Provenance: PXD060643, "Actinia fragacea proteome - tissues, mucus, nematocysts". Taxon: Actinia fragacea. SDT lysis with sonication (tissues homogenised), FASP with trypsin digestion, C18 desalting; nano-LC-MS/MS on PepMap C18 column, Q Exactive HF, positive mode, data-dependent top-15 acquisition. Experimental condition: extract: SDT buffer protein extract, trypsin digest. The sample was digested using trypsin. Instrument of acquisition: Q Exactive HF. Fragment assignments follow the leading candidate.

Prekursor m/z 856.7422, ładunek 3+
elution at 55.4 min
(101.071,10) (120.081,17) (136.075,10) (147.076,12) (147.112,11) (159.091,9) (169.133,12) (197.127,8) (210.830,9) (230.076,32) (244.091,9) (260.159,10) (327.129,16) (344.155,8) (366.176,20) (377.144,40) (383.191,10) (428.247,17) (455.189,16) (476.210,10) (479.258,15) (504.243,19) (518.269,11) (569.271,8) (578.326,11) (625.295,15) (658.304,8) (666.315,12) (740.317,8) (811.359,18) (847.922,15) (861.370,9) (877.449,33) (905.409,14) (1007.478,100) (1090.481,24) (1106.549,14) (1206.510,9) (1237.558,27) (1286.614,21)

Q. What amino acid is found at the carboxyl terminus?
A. It is lysine (K).

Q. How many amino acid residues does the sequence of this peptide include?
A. 22 residues long.

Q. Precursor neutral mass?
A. M = (m/z − 1.00728) × 3 = 2567.205 Da.

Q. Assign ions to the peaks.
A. y1 +K at 147.112, y4 +WYE at 625.295, y5 +D at 740.317, y6 +A at 811.359, y8 +PV at 1007.478, y8^2 at 504.243, y9 +V at 1106.549, b3 +IDH at 366.176, b4 +I at 479.258, b5 +V at 578.326, b8 +GNQ at 877.449, b12^2 at 666.315, int(VP-28) at 169.133, int(VP) at 197.127, int(ND) at 230.076, int(DQ) at 244.091, int(PND) at 327.129, int(PVAD) at 383.191, int(QPND) at 455.189, int(PVADW) at 569.271, immonium Q at 101.071, immonium Y at 136.075, immonium W at 159.091

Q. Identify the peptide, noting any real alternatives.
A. {"IDHIVGNQPNDQMVPVADWYEK": "99%"}